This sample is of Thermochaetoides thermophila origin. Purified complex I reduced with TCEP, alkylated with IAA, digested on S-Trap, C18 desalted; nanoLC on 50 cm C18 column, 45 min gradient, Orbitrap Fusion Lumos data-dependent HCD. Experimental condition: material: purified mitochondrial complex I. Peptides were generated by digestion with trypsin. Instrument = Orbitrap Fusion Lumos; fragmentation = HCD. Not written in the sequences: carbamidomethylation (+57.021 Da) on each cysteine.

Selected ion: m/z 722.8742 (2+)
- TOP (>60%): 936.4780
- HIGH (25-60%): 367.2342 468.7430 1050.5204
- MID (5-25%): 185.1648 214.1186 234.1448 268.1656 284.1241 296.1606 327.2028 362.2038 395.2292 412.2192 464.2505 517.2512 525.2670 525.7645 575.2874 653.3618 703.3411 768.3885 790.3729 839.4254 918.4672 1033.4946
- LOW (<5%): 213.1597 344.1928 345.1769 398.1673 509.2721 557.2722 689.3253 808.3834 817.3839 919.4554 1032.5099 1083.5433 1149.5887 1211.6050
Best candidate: [Gln->pyro-Glu]-QALVNPADKYQSK - 0.99
Modifications: cyclisation to pyroglutamate on the N-terminus
Theoretical neutral mass: 1443.7358 Da
Mass error: -1.3 ppm
Intensity explained: 92%
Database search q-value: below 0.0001
Protein match: NADH-ubiquinone oxidoreductase 30.4 kDa subunit-like protein (CTHT_0043400, G0S8U1)
Protein's organism: Chaetomium thermophilum
Observed mass: 1443.734 Da
Ions assigned:
  185.16 int(LV-CO)
  213.16 int(LV)
  214.12 int(VN)
  234.14 y2
  268.17 a3
  284.12 int(PAD)
  296.16 b3
  327.20 int(LVN)
  344.19 y3-H2O
  345.18 y3-NH3
  362.20 y3
  367.23 a4
  395.23 b4
  398.17 int(NPAD)
  412.22 int(PADK)
  468.74 y8++
  509.27 b5
  517.25 y9-NH3++
  525.27 y4
  525.76 y9++
  653.36 y5
  703.34 int(PADKYQ)
  768.39 y6
  839.43 y7
  918.47 y8-H2O
  919.46 y8-NH3
  936.48 y8
  1032.51 y9-H2O
  1033.49 y9-NH3
  1050.52 y9
  1083.54 b10
  1149.59 y10
  1211.61 b11